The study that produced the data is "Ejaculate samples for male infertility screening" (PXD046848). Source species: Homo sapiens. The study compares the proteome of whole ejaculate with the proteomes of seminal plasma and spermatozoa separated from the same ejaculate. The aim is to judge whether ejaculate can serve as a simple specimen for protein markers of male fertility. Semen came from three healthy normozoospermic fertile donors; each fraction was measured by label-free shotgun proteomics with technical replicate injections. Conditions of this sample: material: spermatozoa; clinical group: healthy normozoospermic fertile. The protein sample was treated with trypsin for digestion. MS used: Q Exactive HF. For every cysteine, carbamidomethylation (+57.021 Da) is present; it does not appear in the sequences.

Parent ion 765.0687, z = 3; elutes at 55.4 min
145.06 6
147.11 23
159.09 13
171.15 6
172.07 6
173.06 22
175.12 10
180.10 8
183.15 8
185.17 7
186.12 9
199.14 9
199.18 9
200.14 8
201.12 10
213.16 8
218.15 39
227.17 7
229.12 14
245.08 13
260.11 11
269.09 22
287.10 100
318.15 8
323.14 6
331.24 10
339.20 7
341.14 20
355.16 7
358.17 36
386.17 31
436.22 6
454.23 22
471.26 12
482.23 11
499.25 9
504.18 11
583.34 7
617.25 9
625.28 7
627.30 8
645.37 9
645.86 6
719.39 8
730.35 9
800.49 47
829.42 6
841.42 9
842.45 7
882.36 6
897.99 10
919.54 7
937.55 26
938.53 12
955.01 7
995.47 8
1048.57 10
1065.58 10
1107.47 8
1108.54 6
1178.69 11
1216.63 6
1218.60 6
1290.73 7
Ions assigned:
147.11,y1 +K
218.15,y2 +A
331.24,y3 +I
800.49,y8
937.55,y9 +H
1178.69,y11 +IQ
719.39,y13^2+ +MQ
841.42,y15^2+ +DE
897.99,y16^2+ +L
173.06,b2 +DG
287.10,b3 +N
386.17,b4 +V
499.25,b5 +L
200.14,y2-18
201.12,y2-17
919.54,y9-18
1048.57,y10-17
645.37,y12-17^2+
269.09,b3-18
482.23,b5-17
145.06,a2
358.17,a4
471.26,a5
172.07,internal-GN
185.17,internal-VL-28
199.18,internal-LL-28
213.16,internal-VL
227.17,internal-LL
229.12,internal-LD
245.08,internal-DE
260.11,internal-MQ
504.18,internal-DEMQ
583.34,internal-PTASLI
Peptide: DGNVLLDEMQIQHPTASLIAK [secure, 99%]
PTMs: none | Formula: C99H165N27O33S | Monoisotopic mass: 2292.1784 Da | Explained intensity: 68% | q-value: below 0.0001 | Protein's organism: Homo sapiens | Measured neutral mass: 2292.184 Da